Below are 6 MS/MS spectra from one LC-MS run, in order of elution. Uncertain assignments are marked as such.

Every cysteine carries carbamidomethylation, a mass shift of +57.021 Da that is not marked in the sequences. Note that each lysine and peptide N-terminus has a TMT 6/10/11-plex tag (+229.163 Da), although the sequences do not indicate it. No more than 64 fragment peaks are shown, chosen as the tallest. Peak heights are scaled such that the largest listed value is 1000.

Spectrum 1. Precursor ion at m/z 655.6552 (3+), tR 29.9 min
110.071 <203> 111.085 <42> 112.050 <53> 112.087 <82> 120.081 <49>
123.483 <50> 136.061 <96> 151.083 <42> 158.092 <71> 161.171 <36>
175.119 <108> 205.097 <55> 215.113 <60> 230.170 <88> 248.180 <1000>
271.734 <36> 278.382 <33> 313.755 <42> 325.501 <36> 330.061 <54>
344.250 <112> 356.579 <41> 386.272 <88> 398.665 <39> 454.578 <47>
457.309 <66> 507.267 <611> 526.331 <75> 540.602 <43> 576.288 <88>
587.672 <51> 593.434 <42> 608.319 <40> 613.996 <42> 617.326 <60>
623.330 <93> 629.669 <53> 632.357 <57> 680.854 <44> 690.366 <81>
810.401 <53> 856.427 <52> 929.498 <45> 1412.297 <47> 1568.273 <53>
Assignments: no ion series assigned
Ranking: unassigned

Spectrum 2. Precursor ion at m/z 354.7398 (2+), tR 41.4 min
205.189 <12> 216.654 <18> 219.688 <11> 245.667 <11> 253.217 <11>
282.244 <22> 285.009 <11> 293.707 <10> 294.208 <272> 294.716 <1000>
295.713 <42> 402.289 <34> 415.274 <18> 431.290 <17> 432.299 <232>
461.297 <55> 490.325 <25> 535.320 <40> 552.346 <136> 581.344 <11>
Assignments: no ion series assigned
Ranking: not identified

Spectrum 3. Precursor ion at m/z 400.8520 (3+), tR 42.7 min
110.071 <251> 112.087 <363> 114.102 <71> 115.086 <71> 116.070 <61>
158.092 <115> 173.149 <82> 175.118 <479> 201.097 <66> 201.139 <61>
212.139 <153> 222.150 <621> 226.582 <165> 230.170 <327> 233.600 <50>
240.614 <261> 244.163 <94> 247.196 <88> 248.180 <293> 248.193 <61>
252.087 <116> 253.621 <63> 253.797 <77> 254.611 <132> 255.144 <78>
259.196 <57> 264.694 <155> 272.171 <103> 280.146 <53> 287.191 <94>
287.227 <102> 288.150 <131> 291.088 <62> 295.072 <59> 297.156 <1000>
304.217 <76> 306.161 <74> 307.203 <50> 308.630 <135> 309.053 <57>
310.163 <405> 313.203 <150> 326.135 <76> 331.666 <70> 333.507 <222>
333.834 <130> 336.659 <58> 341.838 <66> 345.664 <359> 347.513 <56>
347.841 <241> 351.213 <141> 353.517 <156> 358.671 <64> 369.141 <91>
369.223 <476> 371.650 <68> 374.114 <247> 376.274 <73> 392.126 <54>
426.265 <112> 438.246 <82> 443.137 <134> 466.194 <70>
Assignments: no ion series assigned
Ranking: no peptide assigned

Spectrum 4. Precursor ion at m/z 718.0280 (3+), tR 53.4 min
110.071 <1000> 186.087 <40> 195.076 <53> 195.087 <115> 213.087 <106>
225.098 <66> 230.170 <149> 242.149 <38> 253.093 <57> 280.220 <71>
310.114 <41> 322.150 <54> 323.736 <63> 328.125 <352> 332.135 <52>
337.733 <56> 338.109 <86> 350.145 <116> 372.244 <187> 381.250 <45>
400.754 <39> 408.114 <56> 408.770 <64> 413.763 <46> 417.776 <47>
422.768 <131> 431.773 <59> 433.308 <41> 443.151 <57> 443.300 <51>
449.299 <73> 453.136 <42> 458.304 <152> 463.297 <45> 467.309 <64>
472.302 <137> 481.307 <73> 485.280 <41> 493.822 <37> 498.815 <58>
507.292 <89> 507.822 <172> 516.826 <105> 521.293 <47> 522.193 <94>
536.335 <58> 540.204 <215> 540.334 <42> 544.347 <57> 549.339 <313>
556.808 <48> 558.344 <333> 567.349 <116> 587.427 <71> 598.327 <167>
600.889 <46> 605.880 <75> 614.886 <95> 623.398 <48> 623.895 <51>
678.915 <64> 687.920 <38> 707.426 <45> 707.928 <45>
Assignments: no ion series assigned
Ranking: no peptide assigned

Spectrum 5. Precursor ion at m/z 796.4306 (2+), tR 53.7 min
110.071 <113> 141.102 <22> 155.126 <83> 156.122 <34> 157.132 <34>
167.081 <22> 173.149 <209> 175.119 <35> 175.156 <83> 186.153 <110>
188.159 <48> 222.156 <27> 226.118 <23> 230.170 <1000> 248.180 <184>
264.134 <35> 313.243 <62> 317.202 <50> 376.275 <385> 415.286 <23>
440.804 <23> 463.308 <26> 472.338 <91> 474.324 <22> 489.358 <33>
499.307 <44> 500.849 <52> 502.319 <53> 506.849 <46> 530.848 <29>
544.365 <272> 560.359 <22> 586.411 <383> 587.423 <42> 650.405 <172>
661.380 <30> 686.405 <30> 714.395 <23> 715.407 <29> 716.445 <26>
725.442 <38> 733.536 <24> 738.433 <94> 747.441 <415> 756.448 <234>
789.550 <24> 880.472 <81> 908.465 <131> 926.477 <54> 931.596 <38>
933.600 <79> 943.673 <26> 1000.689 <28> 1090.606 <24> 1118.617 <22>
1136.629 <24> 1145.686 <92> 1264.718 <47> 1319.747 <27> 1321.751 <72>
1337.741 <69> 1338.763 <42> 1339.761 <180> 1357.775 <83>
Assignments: no ion series assigned
Ranking: no confident match

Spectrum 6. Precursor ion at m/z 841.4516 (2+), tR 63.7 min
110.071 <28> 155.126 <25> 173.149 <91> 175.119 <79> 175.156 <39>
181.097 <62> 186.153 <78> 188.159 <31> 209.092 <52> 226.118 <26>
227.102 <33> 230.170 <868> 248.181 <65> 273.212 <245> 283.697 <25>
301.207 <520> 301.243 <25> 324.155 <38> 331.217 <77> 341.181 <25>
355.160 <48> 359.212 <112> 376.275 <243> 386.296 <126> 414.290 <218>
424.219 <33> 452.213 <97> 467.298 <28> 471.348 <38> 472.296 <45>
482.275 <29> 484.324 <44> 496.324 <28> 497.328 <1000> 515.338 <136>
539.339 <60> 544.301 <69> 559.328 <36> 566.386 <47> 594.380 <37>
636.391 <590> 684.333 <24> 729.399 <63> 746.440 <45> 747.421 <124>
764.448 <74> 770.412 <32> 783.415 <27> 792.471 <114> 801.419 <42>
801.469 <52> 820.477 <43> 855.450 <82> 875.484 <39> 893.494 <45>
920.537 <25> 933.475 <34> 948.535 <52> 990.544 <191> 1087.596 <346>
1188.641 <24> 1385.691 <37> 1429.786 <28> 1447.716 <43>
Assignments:
175.119,y1 +R
331.217,y2 +R
359.212,b1 +E
472.296,b2 +L
559.328,b3 +S
230.170,cleaved tag
Ranking:
- ELSGS(ph)GLERLRR | 0.50

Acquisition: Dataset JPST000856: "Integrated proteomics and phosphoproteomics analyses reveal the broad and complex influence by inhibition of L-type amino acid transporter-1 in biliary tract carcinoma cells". The material is from Homo sapiens. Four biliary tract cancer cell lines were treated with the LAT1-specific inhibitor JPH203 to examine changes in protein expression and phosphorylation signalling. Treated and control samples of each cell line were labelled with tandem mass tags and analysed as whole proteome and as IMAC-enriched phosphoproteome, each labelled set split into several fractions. The sample: strain: HuCCT1; material: biliary tract cancer cells; extract: IMAC phosphopeptide enrichment. Digested with trypsin. These spectra were measured on Q Exactive.